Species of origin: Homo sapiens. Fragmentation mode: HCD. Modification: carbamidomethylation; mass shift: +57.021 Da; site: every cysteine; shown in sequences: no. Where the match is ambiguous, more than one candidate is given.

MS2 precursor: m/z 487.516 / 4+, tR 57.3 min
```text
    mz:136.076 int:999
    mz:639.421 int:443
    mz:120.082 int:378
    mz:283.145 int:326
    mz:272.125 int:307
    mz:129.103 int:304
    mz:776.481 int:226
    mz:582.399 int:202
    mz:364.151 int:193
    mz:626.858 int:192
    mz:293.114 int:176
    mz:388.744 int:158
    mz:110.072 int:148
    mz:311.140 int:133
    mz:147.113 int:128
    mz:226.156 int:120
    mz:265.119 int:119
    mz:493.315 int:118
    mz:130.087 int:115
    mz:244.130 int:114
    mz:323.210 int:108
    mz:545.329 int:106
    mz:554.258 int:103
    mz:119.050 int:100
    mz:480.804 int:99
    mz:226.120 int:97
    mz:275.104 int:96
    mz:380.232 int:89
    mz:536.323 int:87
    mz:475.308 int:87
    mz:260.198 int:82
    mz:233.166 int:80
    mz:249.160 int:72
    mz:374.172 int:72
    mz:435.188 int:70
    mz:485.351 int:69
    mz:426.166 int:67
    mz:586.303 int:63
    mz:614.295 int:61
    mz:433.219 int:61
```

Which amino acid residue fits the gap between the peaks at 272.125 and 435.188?
The gap is 163.063, which matches tyrosine (Y), residue mass 163.063.

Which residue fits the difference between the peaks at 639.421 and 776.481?
Taking the difference yields 137.060, in agreement with histidine (H), residue mass 137.059.

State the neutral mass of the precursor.
1946.035 Da = 4 × (m/z − 1.00728).

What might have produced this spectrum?
DGVYFLYEALHGPPKKI (secure)

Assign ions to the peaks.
[(110.07, "imm(H)"), (120.08, "imm(F)"), (136.08, "imm(Y)"), (226.16, "PK internal"), (244.13, "a3"), (260.20, "y2"), (265.12, "YE-CO internal"), (272.13, "b3"), (275.10, "YE-H2O internal"), (283.15, "YF-CO internal"), (293.11, "YE internal"), (311.14, "YF internal"), (323.21, "PPK internal"), (364.15, "YEA internal"), (380.23, "y7-NH3++"), (388.74, "y7++"), (435.19, "b4"), (480.80, "y9++"), (485.35, "y4"), (536.32, "y10-H2O++"), (545.33, "y10++"), (582.40, "y5"), (626.86, "y11++"), (639.42, "y6"), (776.48, "y7")]